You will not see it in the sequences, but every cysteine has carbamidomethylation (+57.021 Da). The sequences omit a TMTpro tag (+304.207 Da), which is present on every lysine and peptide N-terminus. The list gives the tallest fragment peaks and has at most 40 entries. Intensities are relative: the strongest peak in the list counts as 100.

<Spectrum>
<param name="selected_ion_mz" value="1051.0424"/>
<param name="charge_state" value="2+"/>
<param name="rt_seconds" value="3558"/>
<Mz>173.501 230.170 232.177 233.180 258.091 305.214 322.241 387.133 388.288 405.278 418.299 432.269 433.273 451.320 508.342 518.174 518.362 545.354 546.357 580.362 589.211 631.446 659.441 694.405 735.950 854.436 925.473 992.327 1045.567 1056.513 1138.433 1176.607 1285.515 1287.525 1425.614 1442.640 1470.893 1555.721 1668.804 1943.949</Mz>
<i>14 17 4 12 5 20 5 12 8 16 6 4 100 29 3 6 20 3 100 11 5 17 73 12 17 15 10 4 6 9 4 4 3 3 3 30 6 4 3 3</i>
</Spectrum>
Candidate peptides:
1. QLLPCEMACNEK (confidence 0.99)
PTMs: only the fixed ones | Elemental formula: C76[13C]14H151N19[15N]4O27S3 | Calculated monoisotopic mass: 2100.0663 Da | Error: +1.9 ppm | Matched intensity: 81% | Cleavages seen: 9 of 11 | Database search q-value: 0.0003 | Observed mass: 2100.070 Da | Residues whose order the peaks leave open: P4-E6
Assignments:
- 258.091: internal PC
- 305.214: tag ion
- 387.133: internal PCE
- 405.278: a1
- 433.273: b1
- 451.320: y1
- 518.174: internal PCEM
- 518.362: a2
- 546.357: b2
- 580.362: y2
- 589.211: internal PCEMA
- 631.446: a3
- 659.441: b3
- 694.405: y3
- 854.436: y4
- 925.473: y5
- 1045.567: b6
- 1056.513: y6
- 1176.607: b7
- 1425.614: y9-NH3
- 1442.640: y9
- 1555.721: y10
- 1668.804: y11

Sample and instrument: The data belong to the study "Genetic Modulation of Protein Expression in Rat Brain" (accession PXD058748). The sample is from Rattus norvegicus. The sample: material: whole brain. The proteins were cleaved with trypsin. For these measurements the instrument was Orbitrap Fusion and fragmentation was done by HCD.